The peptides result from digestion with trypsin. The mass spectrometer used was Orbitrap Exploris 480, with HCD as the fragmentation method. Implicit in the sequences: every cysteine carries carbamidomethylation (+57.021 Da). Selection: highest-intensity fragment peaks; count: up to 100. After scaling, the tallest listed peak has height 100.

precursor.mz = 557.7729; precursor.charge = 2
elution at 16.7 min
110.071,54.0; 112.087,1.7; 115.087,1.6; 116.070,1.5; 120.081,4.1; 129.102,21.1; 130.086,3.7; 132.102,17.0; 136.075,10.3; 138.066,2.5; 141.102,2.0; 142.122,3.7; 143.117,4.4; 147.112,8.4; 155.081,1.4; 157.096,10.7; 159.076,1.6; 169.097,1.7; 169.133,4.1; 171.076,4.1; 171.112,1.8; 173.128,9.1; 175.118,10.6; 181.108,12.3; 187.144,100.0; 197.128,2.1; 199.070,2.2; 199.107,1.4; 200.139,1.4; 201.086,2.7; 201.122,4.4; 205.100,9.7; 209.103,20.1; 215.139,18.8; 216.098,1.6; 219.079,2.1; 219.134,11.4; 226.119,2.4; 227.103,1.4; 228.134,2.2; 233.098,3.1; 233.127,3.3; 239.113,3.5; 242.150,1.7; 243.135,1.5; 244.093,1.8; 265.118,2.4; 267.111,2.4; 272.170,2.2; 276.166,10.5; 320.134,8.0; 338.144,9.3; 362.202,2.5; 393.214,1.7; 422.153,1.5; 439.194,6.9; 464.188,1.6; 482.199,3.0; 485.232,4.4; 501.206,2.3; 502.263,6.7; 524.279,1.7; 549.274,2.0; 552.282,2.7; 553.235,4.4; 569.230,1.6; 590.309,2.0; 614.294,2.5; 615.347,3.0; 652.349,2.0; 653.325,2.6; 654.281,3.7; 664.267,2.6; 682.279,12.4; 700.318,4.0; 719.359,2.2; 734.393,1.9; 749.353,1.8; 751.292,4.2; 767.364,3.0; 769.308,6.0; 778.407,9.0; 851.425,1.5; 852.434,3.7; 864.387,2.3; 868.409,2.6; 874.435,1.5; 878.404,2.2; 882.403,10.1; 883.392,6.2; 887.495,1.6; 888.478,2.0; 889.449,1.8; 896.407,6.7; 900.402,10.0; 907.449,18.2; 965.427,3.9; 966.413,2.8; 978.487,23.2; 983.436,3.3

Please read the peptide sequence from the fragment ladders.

Taking the precursor at m/z 557.7729 with its charge of 2+, we get a neutral mass of 1113.531 Da.

Take water plus a proton (19.018) as the start and read the y series from the C-terminus:
y1 132.102: +113.084 = L/I
y2 219.134: +87.032 = S
y? 700.318: +481.184 = an open gap
y? 900.402: +200.084 = a gap that could be A + E
Step from the last y ion to MH+: 214.14 = a gap that could be L/I + T

b ions read from the N-terminal end; the starting point is a proton (1.007):
b2 215.139: +214.132 = a gap that could be L/I + T
b? 552.282: +337.143 = an open gap
b? 653.325: +101.043 = T
b? 767.364: +114.039 = N
b? 896.407: +129.043 = E
b? 983.436: +87.029 = S
Last b -> MH+ - H2O (whole peptide): 113.09 = L/I

The complement of y 700.318 lies 137.05 from b 552.282: H

What the steps support is (214.132 Da)(200.084 Da)HTNESL; they leave the rest open. L stands for leucine or isoleucine, which have the same mass.

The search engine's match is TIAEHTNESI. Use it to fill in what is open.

Gap 214.132 -> TI (214.132)
Gap 200.084 -> AE (200.080)
Total: 1113.530 Da calculated, 1113.531 Da from the precursor.

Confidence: 99%
Peak identities: {"a2": 187.14, "Imm-H": 110.07, "b2": 215.14, "y1": 132.10, "y2": 219.13, "y8-H2O": 882.40, "y8": 900.40, "AEH internal": 338.14, "AEH-H2O internal": 320.13, "AEHT internal": 439.19, "b8": 896.41, "y2-H2O": 201.12, "y6": 700.32, "b9-H2O": 965.43, "HT internal": 239.11, "b9": 983.44, "b7": 767.36, "EHTN internal": 482.20, "b9-NH3": 966.41, "b5": 552.28, "AE internal": 201.09, "a8": 868.41, "b6": 653.33, "b8-H2O": 878.40, "b2-H2O": 197.13, "b7-H2O": 749.35, "NE internal": 244.09, "a5": 524.28, "TN internal": 216.10}